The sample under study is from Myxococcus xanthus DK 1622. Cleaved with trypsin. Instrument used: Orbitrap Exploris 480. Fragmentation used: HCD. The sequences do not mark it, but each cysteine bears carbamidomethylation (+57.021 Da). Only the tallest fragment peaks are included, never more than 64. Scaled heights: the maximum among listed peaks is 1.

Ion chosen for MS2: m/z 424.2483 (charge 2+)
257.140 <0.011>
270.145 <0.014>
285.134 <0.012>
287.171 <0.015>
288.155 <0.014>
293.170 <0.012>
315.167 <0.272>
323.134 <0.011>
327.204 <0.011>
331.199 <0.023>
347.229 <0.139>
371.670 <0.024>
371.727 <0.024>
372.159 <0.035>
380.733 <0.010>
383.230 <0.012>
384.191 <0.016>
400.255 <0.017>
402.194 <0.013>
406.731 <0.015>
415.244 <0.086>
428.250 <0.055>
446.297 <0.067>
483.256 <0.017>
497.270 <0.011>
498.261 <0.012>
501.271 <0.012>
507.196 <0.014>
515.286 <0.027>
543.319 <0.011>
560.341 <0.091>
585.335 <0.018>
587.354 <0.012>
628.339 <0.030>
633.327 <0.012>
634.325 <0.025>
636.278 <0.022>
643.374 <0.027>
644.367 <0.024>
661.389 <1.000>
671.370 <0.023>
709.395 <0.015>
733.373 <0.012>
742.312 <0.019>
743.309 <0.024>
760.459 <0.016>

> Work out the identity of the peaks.
y3 347.229; y4 446.297; y5 560.341; y6 661.389; y6 2+ 331.199; y7 760.459; y7 2+ 380.733; b3 288.155; b4 402.194; b5 501.271; y5-NH3 543.319; y6-H2O 643.374; y6-NH3 644.367; y7-H2O 2+ 371.727; b3-H2O 270.145; b4-H2O 384.191; b5-H2O 483.256; parent-H2O 2+ 415.244; internal VTN 315.167; internal NVI 327.204; internal TNVI 428.250

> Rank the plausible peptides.
SVTNVISK [very strong]

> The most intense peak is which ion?
Assignment for m/z 661.389: y6, i.e. the last 6 residues (TNVISK), charge 1+.

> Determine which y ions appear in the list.
y3, y4, y5, y6 and y7.